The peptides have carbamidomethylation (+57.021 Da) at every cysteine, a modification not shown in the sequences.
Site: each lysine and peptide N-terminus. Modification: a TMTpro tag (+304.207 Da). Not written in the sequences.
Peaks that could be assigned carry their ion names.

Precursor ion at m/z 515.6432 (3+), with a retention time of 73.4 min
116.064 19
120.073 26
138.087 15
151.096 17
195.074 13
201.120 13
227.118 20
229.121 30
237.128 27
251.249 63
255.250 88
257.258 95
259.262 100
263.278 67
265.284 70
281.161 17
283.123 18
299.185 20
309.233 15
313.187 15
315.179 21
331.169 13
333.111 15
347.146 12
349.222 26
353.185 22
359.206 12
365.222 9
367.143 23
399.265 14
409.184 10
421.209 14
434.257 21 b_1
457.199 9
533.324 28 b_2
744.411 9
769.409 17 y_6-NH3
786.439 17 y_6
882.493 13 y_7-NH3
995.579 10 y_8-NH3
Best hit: EVLINNINRR
Match probability: 90%
Formula: C60[13C]7H118N20[15N]2O19
Theoretical neutral mass: 1543.9119 Da
Precursor error: -2.7 ppm
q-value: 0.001
Source protein: Eukaryotic translation initiation factor 2 subunit 1 (Eif2s1, G3H1M4)
Precursor neutral mass: 1543.908 Da

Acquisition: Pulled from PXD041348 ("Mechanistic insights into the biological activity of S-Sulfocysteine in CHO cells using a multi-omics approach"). The biological material was derived from Cricetulus griseus. Sample details: run type: fraction series; strain: CHO-K1 GS; material: cells; extract: tryptic peptides, high pH reversed-phase fraction; fraction: fraction 3. Proteins were subjected to digestion with trypsin. The measurements were made on timsTOF Pro.